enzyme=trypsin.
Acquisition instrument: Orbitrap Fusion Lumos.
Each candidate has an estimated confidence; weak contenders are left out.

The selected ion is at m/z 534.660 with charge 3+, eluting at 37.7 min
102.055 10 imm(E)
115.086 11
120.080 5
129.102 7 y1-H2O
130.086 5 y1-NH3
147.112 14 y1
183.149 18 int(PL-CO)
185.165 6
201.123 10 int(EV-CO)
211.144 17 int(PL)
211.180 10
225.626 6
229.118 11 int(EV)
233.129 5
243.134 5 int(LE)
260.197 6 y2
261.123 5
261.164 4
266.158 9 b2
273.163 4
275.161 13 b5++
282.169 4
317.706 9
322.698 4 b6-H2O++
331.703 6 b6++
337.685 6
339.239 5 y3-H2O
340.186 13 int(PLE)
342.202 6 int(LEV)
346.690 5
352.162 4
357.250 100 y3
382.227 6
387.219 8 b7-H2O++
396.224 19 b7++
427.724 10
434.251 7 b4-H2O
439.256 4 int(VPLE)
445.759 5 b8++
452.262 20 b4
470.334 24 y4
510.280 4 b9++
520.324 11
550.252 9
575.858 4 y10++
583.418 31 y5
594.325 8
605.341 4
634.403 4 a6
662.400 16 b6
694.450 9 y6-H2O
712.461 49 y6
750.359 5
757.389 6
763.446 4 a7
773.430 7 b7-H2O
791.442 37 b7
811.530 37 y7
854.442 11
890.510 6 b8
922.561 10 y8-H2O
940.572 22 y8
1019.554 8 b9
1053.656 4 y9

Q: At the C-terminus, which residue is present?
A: Lysine, symbol K.

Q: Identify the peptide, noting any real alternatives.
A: KHSVPLEVELLPLK (confidence 0.99)